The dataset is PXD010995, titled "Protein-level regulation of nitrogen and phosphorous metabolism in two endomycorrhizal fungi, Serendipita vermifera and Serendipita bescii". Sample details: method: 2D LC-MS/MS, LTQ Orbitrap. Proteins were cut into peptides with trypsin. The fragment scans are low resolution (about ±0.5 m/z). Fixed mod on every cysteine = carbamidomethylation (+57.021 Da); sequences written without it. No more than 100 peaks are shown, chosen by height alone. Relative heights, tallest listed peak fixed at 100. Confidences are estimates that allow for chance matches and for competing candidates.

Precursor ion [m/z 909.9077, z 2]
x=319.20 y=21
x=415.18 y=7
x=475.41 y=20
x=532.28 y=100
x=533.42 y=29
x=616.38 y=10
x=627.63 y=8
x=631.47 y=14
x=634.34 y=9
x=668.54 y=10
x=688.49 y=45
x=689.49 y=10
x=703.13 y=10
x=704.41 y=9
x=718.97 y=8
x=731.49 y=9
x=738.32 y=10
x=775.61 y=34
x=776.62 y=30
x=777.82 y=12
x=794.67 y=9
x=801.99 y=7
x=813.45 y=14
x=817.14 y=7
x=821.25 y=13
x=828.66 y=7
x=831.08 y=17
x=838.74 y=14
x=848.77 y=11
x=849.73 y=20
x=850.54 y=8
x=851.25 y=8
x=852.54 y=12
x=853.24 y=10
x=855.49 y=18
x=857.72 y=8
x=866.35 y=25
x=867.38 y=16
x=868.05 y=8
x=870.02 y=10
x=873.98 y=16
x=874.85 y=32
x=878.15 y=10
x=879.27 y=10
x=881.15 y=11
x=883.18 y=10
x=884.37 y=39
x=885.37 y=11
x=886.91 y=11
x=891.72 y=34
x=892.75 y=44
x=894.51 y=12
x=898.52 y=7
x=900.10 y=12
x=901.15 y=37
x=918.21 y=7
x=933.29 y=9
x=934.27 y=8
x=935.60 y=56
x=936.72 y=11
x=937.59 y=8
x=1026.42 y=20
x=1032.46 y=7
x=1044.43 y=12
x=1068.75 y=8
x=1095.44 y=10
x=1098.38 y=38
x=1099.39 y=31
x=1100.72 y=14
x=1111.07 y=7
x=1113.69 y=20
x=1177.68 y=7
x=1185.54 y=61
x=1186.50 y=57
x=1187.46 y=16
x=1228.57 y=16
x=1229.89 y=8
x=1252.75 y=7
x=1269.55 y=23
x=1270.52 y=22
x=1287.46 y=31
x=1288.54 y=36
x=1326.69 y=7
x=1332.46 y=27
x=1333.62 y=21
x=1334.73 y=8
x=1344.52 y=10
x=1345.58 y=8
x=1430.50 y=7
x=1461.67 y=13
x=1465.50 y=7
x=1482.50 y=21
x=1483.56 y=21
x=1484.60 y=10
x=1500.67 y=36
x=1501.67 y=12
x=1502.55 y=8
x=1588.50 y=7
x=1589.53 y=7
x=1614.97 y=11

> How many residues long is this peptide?
A total of 18 residues.

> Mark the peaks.
319.20 y3 | 475.41 y5 | 532.28 y6 | 631.47 y7 | 688.49 y8 | 775.61 y9 | 935.60 y10 | 1098.38 y11 | 1185.54 y12 | 1332.46 y13 | 831.08 y16++ | 634.34 b6 | 884.37 b8 | 1044.43 b9 | 1287.46 b12 | 1344.52 b13 | 1500.67 b15 | 616.38 b6-H2O | 704.41 b7-NH3 | 866.35 b8-H2O | 1026.42 b9-H2O | 1269.55 b12-H2O | 1326.69 b13-H2O | 1482.50 b15-H2O | 1483.56 b15-NH3 | 901.15 prec-H2O++ | 533.42 y6 isotope | 689.49 y8 isotope | 885.37 b8 isotope | 936.72 y10 isotope | 1099.39 y11 isotope | 1186.50 y12 isotope | 1333.62 y13 isotope | 1345.58 b13 isotope | 1484.60 b15-NH3 isotope | 1501.67 b15 isotope

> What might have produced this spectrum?
GTAEQFSYCSGVGGVSGR
P(correct): 0.99

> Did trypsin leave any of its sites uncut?
There are none.

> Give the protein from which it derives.
Uncharacterized protein (M408DRAFT_202700, A0A0C3B333), residues 158 to 175.

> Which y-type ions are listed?
y3, y5, y6, y7, y8, y9, y10, y11, y12, y13 and y16.